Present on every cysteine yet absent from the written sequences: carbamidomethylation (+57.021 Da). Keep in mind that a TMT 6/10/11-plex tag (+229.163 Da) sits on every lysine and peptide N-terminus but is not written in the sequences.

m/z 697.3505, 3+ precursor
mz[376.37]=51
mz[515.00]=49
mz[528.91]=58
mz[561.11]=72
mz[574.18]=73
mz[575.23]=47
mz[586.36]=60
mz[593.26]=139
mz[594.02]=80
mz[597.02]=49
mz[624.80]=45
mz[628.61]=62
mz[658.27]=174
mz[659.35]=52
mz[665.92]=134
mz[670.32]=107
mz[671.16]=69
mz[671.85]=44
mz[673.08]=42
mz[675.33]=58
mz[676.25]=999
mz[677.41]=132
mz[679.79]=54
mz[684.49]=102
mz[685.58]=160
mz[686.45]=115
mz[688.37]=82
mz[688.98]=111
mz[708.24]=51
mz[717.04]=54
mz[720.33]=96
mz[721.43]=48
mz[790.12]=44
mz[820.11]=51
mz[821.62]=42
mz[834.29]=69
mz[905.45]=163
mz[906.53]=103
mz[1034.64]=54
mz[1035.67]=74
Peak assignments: {"720.33": "y(6)", "834.29": "y(7)", "905.45": "y(8)", "1034.64": "y(9)", "586.36": "y(10)++", "717.04": "y(12)++", "658.27": "b(4)", "528.91": "b(7)++", "593.26": "b(8)++", "685.58": "b(10)++", "659.35": "b(4) isotope", "721.43": "y(6) isotope", "906.53": "y(8) isotope"}
Candidates, best first:
- TLVDNM(+15.99)HEANPMLGFR, highly likely
Modifications: oxidation on M6 | Calculated monoisotopic mass: 2089.0288 Da | Bonds covered: 6 of 15 | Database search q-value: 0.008

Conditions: The sample is from Paratrimastix pyriformis. Sample conditions: material: cells; tmt channels: differential centrifugation subcellular fractions (LOPIT). Protease: trypsin. The measurements used Orbitrap Fusion as the mass spectrometer and CID for fragmentation. Fragment tolerance: 0.5 m/z.